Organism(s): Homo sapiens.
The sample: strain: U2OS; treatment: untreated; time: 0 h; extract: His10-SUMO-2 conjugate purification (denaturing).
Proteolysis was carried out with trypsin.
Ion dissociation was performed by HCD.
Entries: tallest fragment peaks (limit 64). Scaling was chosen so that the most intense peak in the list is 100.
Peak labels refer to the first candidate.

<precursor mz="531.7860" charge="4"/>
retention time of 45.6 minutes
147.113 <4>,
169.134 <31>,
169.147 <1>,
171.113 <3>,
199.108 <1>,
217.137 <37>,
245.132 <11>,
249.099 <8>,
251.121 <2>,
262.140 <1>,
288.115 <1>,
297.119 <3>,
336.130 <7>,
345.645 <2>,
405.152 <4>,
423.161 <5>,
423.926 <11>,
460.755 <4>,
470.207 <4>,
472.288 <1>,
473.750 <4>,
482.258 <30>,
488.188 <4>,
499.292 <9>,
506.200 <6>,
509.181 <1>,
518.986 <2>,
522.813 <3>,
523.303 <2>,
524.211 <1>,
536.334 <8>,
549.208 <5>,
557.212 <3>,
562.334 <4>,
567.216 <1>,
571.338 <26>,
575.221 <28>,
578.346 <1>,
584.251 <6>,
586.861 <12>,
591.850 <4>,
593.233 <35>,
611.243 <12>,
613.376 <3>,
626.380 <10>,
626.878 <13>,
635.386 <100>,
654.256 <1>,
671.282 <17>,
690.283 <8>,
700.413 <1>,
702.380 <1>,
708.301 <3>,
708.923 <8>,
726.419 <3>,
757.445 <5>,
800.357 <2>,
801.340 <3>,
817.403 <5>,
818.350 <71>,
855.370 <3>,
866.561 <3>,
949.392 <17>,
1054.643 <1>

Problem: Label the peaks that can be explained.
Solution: 147.113 y1 +K, 536.334 y9^2+, 586.861 y10^2+ +T, 635.386 y11^2+ +P, 423.926 y11^3+, 708.923 y12^2+ +F, 757.445 y13^2+ +P, 249.099 b2 +[Gln->pyro-Glu]-QH, 336.130 b3 +S, 423.161 b4 +S, 524.211 b5 +T, 611.243 b6 +S, 708.301 b7 +P, 855.370 b8 +F, 866.561 y7-NH3, 1054.643 y9-NH3, 578.346 y10-NH3^2+, 626.380 y11-H2O^2+, 626.878 y11-NH3^2+, 700.413 y12-NH3^2+, 405.152 b4-H2O, 506.200 b5-H2O, 593.233 b6-H2O, 297.119 b6-H2O^2+, 690.283 b7-H2O, 345.645 b7-H2O^2+, 171.113 internal PT-CO, 199.108 internal PT

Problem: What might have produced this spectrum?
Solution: [Gln->pyro-Glu]-QHSSTSPFPTSTPLRRITK 99%

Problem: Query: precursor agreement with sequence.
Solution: The calculated m/z equals 531.7854; accordingly, the error equals +1.2 ppm.